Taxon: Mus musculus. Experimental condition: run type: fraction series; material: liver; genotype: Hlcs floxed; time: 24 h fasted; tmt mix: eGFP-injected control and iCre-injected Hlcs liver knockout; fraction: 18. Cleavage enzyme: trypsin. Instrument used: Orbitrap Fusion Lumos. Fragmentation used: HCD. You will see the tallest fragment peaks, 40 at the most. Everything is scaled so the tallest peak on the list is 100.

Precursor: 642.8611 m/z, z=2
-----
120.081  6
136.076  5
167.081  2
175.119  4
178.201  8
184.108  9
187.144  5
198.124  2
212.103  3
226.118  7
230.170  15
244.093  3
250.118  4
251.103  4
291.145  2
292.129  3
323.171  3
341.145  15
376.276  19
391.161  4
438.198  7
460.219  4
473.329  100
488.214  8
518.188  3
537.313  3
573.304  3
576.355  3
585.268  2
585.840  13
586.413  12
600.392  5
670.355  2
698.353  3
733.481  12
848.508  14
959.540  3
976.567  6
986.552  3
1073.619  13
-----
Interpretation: NPPQDFLPK[+229.1629] (confident)
Modified residues: a TMT 6/10/11-plex tag on K9
Elemental formula: C57[13C]4H94N13[15N]O16
Intensity explained: 84%
Measured neutral mass: 1283.708 Da
Order not fixed by the main ion series: none
Identified fragments:
y1+: 376.276
y2+: 473.329
y3+: 586.413
y4+: 733.481
y5+: 848.508
y6+: 976.567
y7+: 1073.619
y7++: 537.313
y8++: 585.840
b2+: 212.103
y6-NH3+: 959.540
b3-H2O+: 291.145
b3-NH3+: 292.129
a2+: 184.108
internal PQ-CO: 198.124
internal PQ: 226.118
internal QD: 244.093
internal PPQ: 323.171
internal PQD: 341.145
internal QDF: 391.161
internal PPQD: 438.198
internal PQDF: 488.214
internal PPQDF: 585.268
internal PPQDFL: 698.353
immonium F: 120.081
whole tag: 230.170